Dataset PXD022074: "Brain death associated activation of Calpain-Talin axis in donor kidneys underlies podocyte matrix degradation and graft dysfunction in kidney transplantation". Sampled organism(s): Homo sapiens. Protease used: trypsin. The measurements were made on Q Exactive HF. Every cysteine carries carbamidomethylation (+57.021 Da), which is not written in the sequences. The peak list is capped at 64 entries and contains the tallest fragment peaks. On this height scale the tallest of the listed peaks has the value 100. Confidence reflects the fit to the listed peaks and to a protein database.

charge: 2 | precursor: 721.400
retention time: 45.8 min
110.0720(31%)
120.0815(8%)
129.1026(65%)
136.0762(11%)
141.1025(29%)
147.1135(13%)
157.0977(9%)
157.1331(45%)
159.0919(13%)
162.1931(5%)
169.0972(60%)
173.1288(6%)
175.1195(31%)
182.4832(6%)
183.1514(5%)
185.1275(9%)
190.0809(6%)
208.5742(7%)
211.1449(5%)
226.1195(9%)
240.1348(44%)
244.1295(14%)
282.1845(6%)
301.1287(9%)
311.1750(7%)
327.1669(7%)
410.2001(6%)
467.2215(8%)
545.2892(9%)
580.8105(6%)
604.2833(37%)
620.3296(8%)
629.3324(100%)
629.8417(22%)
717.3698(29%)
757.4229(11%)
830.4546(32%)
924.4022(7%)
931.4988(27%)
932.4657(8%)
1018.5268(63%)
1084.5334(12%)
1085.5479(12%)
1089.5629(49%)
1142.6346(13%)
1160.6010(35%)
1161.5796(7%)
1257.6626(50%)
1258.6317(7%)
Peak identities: {"y11^2+": 629.3324, "y8": 1018.5268, "PA internal": 169.0972, "y11": 1257.6626, "y9": 1089.5629, "a2": 157.1331, "PAA internal": 240.1348, "y4": 604.2833, "y10": 1160.6010, "y6": 830.4546, "H immonium": 110.0720, "y1": 175.1195, "PA-CO internal": 141.1025, "y5": 717.3698, "y7": 931.4988, "Y immonium": 136.0762, "y9^2+": 545.2892, "b2": 185.1275, "HY internal": 301.1287, "y3": 467.2215, "y11-H2O^2+": 620.3296, "PAAS internal": 327.1669, "y10^2+": 580.8105, "b3": 282.1845, "LP internal": 211.1449}
Top hit: ALPAASTILHYER
How sure: 0.90
Modified residues: none; Molecular formula: C65H104N18O19; Monoisotopic mass: 1440.7725 Da; Backbone bonds with an ion: 10 of 12; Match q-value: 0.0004; Protein: Papilin (PAPLN, O95428); Residues: 245-257; Taxon: Homo sapiens; Residues whose order the peaks leave open: A1-L2, Y11-E12